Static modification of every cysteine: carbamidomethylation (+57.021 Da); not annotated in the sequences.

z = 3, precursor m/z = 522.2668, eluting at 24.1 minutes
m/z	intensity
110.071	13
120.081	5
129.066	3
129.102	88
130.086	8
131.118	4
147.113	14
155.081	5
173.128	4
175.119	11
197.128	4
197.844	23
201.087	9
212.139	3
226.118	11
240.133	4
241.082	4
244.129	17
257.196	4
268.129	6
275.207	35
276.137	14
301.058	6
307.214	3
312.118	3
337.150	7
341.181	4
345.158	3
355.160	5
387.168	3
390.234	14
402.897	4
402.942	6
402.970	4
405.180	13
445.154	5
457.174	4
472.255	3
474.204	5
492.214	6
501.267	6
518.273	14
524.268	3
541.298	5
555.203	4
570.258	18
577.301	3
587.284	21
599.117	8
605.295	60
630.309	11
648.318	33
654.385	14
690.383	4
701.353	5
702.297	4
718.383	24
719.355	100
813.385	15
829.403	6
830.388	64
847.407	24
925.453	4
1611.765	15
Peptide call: M(+15.99)KEISLQAEEDKK (near certain)
Error: -1.8 ppm
Explained intensity: 72%
Bond coverage: 10 of 12
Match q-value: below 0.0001
Observed mass: 1563.779 Da
Fragment assignments:
* 147.113 = y1
* 275.207 = y2
* 390.234 = y3
* 648.318 = y5
* 719.355 = y6
* 847.407 = y7
* 524.268 = y9++
* 276.137 = b2
* 405.180 = b3
* 605.295 = b5
* 718.383 = b6
* 129.102 = y1-H2O
* 130.086 = y1-NH3
* 257.196 = y2-H2O
* 501.267 = y4-H2O
* 630.309 = y5-H2O
* 830.388 = y7-NH3
* 212.139 = b2-CH4SO
* 341.181 = b3-CH4SO
* 387.168 = b3-H2O
* 541.298 = b5-CH4SO
* 587.284 = b5-H2O
* 654.385 = b6-CH4SO
* 701.353 = b6-NH3
* 829.403 = b7-NH3
* 577.301 = a5
* 690.383 = a6
* 201.087 = int AE
* 244.129 = int DK
* 445.154 = int AEED

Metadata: The sample was taken from Schistosoma mansoni. Experimental condition: material: esophageal fragment of adult worm; time: adult, 45 days after mouse infection. Digestion of the proteins employed trypsin. These spectra were measured on Q Exactive HF.